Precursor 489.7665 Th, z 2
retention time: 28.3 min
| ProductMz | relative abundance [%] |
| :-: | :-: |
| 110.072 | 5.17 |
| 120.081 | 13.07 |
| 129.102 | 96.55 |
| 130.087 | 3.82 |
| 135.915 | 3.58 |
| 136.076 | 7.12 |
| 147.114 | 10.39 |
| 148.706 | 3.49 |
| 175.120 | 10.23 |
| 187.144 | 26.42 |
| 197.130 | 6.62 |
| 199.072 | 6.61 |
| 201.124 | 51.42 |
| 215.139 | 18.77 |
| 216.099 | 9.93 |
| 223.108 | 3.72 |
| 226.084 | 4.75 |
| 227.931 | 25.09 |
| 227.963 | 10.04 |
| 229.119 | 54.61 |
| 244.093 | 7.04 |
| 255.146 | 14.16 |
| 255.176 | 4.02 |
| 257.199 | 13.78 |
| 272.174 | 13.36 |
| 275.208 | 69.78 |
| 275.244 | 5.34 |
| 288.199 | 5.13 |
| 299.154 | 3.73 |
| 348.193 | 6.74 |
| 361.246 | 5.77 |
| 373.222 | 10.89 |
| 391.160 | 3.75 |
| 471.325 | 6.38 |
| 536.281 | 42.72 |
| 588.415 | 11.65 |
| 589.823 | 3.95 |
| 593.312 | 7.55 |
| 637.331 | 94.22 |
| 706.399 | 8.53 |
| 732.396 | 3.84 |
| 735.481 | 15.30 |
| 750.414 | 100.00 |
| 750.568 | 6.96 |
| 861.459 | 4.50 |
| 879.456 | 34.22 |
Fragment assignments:
imm(Y) 136.076
y1 175.120
internal-IT-CO 187.144
internal-IT-H2O 197.130
a2 201.124
internal-IT 215.139
b2 229.119
y2-NH3 255.146
y2 272.174
y3 373.222
y4 536.281
y5 637.331
y6-H2O 732.396
y6 750.414
y7-H2O 861.459
y7 879.456
Potential peptides:
1) VEITYTPR, 99%
Mods: none
Elemental formula: C44H71N11O14
Intensity explained: 56%
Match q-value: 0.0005
Measured neutral mass: 977.518 Da
Order not fixed by the main ion series: none

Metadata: The study's record names Mus musculus and Heterocephalus glaber. Sample details: extract: in-gel tryptic digest. The protease here was trypsin. MS2 spectra: HCD, acquired on Orbitrap Exploris 480.